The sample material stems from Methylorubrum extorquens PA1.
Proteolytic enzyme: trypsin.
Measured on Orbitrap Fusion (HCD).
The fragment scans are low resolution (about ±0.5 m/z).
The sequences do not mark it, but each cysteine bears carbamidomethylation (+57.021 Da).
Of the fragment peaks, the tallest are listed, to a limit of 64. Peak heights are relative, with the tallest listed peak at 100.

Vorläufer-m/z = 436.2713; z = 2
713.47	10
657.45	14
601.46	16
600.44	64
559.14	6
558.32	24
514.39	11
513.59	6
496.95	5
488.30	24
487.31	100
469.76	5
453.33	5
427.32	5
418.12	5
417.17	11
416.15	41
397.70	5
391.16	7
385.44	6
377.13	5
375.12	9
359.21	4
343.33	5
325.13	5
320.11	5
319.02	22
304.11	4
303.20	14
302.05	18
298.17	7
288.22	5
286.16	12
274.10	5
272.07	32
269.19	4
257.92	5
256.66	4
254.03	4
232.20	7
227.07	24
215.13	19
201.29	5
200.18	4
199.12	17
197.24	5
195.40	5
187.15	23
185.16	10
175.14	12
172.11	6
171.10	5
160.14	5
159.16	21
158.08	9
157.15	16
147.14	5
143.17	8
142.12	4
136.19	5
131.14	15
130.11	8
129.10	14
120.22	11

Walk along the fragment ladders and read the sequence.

For precursor m/z 436.2713 and charge 2+: neutral mass 870.528 Da.

y series read C-terminus first; origin at water plus a proton (19.018):
y1 175.14: +156.12 = R
y2 232.20: +57.06 = G
y3 303.20: +71.00 = A
y4 416.15: +112.95 = L/I
y5 487.31: +71.16 = A
y6 600.44: +113.13 = L/I
y7 713.47: +113.03 = L/I
How far from the last y ion to MH+? 158.07 = a gap that could be A + S, or G + T

Take a proton (1.007) as the start and read the b series from the N-terminus:
b2 159.16: +158.15 = a gap that could be A + S, or G + T
b3 272.07: +112.91 = L/I

That gives [158.15]LLALAGR; these steps do not settle the rest. Each L may be isoleucine.

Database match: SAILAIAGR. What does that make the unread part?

- SA: calculated 158.069, observed 158.15
Calculated mass 870.529 Da; observed 870.528 Da.

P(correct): 98%
Peak annotations: 131.14 is a2, 157.15 is y1-18, 159.16 is b2, 175.14 is y1, 215.13 is y2-17, 232.20 is y2, 272.07 is b3, 286.16 is y3-17, 303.20 is y3, 416.15 is y4, 417.17 is y4 iso1, 427.32 is precursor-18(2+), 487.31 is y5, 488.30 is y5 iso1, 600.44 is y6, 601.46 is y6 iso1, 713.47 is y7